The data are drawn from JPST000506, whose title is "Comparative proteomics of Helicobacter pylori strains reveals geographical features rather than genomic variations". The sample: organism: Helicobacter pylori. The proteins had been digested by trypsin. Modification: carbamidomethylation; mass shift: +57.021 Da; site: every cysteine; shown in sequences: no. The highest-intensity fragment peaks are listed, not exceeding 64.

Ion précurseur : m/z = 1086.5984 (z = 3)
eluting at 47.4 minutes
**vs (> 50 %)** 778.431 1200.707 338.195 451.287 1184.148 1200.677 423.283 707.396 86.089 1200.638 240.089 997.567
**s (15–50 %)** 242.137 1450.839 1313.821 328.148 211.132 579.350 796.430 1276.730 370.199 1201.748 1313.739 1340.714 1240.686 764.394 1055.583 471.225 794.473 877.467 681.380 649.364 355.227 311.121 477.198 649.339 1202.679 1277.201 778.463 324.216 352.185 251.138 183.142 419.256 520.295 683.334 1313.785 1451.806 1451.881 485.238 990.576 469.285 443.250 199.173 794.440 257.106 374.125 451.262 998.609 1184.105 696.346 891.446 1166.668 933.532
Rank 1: [Gln->pyro-Glu]-QILIQQALGSNDPIVYAHLPIILDETSGKK (confidence 90%)
Monoisotopic mass: 3256.7707 Da | Cleavages seen: 12 of 29 | Protein match: GlutamylGlutaminyl-tRNA synthetase (gltX2, Q9ZLJ1) | Protein positions: 203-232 | Species: Helicobacter pylori | Measured neutral mass: 3256.773 Da | Order taken from the database: Q1-I4, G9-D12, P13-A17, P20-I22, L23-D24, E25-T26, S27-K30
Ions assigned:
  419.256 y4+
  649.339 y6+
  877.467 y8+
  1200.677 y11+
  1313.785 y12+
  1450.839 y13+
  997.567 y18++
  1184.148 y22++
  1240.686 y23++
  451.287 b4+
  579.350 b5+
  707.396 b6+
  778.431 b7+
  1451.806 y27-H2O++
  681.380 internal PIILDE